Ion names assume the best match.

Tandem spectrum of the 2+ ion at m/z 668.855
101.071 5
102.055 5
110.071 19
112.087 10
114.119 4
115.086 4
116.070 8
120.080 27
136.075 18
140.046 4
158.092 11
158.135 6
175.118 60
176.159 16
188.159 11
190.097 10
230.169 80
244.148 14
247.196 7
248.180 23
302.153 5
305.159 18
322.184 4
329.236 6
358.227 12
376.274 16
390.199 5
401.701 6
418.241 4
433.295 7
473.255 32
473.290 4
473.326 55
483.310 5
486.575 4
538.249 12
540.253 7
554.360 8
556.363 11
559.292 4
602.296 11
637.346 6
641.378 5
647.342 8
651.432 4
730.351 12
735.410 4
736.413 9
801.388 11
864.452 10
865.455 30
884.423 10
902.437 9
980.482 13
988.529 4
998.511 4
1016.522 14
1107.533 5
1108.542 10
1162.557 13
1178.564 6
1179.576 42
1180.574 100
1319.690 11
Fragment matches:
175.118 y1
322.184 y2
735.410 y6
864.452 y7
358.227 b1
473.255 b2
602.296 b3
730.351 b4
801.388 b5
902.437 b6
158.092 y1-NH3
305.159 y2-NH3
418.241 y3-NH3
884.423 b6-H2O
101.071 Imm-Q
102.055 Imm-E
112.087 Imm-R-NH3
120.080 Imm-F
230.169 intact tag
Ranking:
- (tmt)-QDEQATLFR - 99%
Calculated mass: 1335.6986 Da | Bonds covered: 8 of 8 | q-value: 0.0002 | From protein: Ras GTPase-activating protein 1 (NEMVEDRAFT_v1g190378, A7SJB4) | Precursor neutral mass: 1335.695 Da

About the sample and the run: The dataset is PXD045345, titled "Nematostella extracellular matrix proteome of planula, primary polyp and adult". Source organism: Nematostella vectensis. Recorded for this sample: material: decellularized mesoglea (extracellular matrix). Digestion of the proteins employed trypsin. Acquisition was done on Q Exactive.